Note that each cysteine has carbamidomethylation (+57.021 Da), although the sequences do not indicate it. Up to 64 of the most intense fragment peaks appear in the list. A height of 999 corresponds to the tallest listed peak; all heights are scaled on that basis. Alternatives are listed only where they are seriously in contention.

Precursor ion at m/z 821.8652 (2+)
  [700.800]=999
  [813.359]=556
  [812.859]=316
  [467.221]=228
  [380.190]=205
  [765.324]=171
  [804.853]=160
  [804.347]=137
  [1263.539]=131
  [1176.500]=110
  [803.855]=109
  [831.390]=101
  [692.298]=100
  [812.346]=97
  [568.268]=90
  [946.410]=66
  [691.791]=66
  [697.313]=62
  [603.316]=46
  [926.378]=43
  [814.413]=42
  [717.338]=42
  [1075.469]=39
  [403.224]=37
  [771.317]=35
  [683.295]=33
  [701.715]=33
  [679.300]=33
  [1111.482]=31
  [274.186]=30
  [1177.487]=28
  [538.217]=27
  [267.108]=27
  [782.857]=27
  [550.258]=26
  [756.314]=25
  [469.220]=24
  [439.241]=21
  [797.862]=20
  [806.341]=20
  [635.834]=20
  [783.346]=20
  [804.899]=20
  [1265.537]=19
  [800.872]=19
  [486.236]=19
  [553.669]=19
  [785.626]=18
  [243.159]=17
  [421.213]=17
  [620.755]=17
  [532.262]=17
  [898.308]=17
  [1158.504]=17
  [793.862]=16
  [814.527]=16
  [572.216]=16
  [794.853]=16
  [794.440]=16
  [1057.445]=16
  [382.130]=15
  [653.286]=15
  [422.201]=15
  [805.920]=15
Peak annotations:
| m/z | ion |
|---|---|
| 274.186 | y2 |
| 403.224 | y3 |
| 532.262 | y4 |
| 603.316 | y5 |
| 717.338 | y6 |
| 831.390 | y7 |
| 946.410 | y8 |
| 1075.469 | y9 |
| 1176.500 | y10 |
| 1263.539 | y11 |
| 700.800 | y12²⁺ |
| 765.324 | y13²⁺ |
| 380.190 | b3 |
| 467.221 | b4 |
| 568.268 | b5 |
| 697.313 | b6 |
| 812.346 | b7 |
| 926.378 | b8 |
| 620.755 | b11²⁺ |
| 1057.445 | y9-H2O |
| 1158.504 | y10-H2O |
| 691.791 | y12-H2O²⁺ |
| 692.298 | y12-NH3²⁺ |
| 756.314 | y13-H2O²⁺ |
| 550.258 | b5-H2O |
| 679.300 | b6-H2O |
| 812.859 | precursor-H2O²⁺ |
| 813.359 | precursor-NH3²⁺ |
| 267.108 | internal EH |
Suggested sequence: IEHSTEDNNAEEVR - secure, 99%
Mods: none | Elemental formula: C65H103N21O29 | Bond coverage: 12 of 13 | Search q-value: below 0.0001

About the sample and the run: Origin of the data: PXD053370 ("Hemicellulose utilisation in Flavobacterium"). The biological source of the sample is Flavobacterium sp. F52. Conditions of this sample: strain: DSM2064 (UW101); material: whole cells; medium: minimal A medium with xyloglucan. The digestion used trypsin. The instrument used was Orbitrap Fusion.